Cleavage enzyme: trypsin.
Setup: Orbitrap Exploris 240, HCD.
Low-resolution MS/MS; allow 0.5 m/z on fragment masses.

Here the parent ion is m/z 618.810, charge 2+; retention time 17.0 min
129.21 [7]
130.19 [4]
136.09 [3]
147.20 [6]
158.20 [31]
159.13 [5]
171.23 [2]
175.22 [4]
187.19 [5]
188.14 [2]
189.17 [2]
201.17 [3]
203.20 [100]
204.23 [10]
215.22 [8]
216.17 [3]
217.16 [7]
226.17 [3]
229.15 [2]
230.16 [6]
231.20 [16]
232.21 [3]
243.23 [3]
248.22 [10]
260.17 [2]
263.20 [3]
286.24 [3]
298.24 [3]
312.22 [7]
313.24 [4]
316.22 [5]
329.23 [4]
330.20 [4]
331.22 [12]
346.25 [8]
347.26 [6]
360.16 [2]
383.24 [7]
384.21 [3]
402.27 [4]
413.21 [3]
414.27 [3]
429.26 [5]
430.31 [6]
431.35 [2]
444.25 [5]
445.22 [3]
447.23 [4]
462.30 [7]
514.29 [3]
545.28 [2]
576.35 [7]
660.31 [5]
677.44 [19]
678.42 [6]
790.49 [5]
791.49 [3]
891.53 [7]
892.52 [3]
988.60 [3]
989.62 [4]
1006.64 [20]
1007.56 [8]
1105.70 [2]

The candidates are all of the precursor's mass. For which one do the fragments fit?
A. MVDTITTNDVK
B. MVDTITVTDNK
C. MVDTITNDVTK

Answer: C
How many b and y ions does each candidate match? 10 for A, 10 for B and 14 for C.

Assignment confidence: 99%
Fragment annotation: 129.21 -> y1-18, 147.20 -> y1, 203.20 -> a2, 230.16 -> y2-18, 231.20 -> b2, 248.22 -> y2, 346.25 -> b3, 347.26 -> y3, 429.26 -> b4-18, 444.25 -> y4-18, 447.23 -> b4, 462.30 -> y4, 576.35 -> y5, 677.44 -> y6, 678.42 -> y6 M+1, 790.49 -> y7, 791.49 -> y7 M+1, 891.53 -> y8, 892.52 -> y8 M+1, 988.60 -> y9-18, 1006.64 -> y9, 1007.56 -> y9 M+1, 1105.70 -> y10